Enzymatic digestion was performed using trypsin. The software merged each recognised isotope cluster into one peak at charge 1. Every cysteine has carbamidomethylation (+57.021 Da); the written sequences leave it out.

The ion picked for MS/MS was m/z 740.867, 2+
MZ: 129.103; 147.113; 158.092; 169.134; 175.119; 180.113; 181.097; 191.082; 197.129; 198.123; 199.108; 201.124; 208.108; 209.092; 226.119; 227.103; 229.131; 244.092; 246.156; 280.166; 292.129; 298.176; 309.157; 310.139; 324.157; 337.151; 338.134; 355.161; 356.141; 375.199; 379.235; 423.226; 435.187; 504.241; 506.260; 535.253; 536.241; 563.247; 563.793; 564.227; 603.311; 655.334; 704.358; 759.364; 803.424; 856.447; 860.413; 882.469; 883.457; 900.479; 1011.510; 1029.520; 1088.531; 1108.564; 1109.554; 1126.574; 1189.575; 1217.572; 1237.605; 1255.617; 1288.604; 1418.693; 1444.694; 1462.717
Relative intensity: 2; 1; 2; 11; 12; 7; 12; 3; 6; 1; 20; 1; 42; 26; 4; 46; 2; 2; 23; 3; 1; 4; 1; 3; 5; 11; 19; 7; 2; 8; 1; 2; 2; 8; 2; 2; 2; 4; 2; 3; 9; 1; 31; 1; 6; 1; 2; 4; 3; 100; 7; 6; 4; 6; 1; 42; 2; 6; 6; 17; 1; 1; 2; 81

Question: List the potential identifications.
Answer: QPEPEPVTVEEAR
Confidence: firm

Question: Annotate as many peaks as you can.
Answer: 158.09 y(1)-NH3 | 169.13 int(PV-CO) | 175.12 y(1) | 197.13 int(PV) | 198.12 a(2) | 199.11 int(PE-CO) | 201.12 int(VT) | 208.11 b(2)-H2O | 209.09 b(2)-NH3 | 226.12 b(2) | 227.10 int(PE) | 229.13 y(2)-NH3 | 246.16 y(2) | 280.17 int(PVT-H2O) | 298.18 int(PVT) | 324.16 int(PEP) | 337.15 b(3)-H2O | 338.13 b(3)-NH3 | 355.16 b(3) | 375.20 y(3) | 423.23 int(PEPV) | 435.19 b(4)-NH3 | 504.24 y(4) | 506.26 y(9)-H2O^2+ | 563.25 b(5)-H2O | 563.79 y(10)^2+ | 564.23 b(5)-NH3 | 603.31 y(5) | 655.33 int(PVTVEE) | 704.36 y(6) | 759.36 b(7)-H2O | 803.42 y(7) | 860.41 b(8)-H2O | 882.47 y(8)-H2O | 883.46 y(8)-NH3 | 900.48 y(8) | 1011.51 y(9)-H2O | 1029.52 y(9) | 1088.53 b(10)-H2O | 1108.56 y(10)-H2O | 1109.55 y(10)-NH3 | 1126.57 y(10) | 1217.57 b(11)-H2O | 1237.61 y(11)-H2O | 1255.62 y(11) | 1288.60 b(12)-H2O